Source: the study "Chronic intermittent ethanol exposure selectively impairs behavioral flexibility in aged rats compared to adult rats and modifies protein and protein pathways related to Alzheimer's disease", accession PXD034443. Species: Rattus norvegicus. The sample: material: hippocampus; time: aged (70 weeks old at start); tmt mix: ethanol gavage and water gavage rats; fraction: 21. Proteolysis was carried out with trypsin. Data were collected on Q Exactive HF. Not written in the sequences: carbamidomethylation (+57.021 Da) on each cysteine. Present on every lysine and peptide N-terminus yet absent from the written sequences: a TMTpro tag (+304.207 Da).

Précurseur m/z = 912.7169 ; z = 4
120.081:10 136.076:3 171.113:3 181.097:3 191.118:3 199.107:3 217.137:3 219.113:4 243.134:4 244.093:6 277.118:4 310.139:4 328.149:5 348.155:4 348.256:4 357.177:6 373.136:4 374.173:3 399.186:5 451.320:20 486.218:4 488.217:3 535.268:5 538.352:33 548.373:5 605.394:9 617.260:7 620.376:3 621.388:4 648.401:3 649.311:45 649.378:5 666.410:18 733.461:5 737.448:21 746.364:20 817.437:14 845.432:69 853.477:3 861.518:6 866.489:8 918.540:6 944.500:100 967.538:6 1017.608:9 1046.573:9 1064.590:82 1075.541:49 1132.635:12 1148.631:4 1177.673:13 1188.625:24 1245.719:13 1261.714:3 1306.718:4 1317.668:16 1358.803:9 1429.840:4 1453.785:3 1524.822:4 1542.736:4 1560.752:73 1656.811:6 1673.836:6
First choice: DDNPVVMLENELMYGVAFELPTEAQSK 0.99
Mods: only the fixed ones
Formula: C149[13C]14H257N33[15N]4O52S2
Precursor error: -0.3 ppm
Cleavages seen: 21 of 26
Source protein: Pyruvate dehydrogenase E1 component subunit beta, mitochondrial (Pdhb, P49432)
Location: 193-219
Species: Rattus norvegicus
Peak assignments:
imm F: 120.081
imm Y: 136.076
VA internal: 171.113
PT-H2O internal: 181.097
AF-CO internal: 191.118
PT internal: 199.107
AF internal: 219.113
LE internal: 243.134
EN internal: 244.093
FE internal: 277.118
PTE-H2O internal: 310.139
PTE internal: 328.149
AFE internal: 348.155
LEN internal: 357.177
ENE internal: 373.136
MLE internal: 374.173
PTEA internal: 399.186
y1: 451.320
LENE internal: 486.218
MLEN internal: 488.217
b2: 535.268
y2: 538.352
y3-H2O: 648.401
b3: 649.311
y3-NH3: 649.378
y3: 666.410
y4: 737.448
b4: 746.364
a5: 817.437
b5: 845.432
y5: 866.489
b6: 944.500
y6: 967.538
y7-H2O: 1046.573
y7: 1064.590
b7: 1075.541
y8: 1177.673
b8: 1188.625
y9: 1306.718
b9: 1317.668
y10: 1453.785
y11: 1524.822
b11-H2O: 1542.736
b11: 1560.752
b12-NH3: 1656.811
b12: 1673.836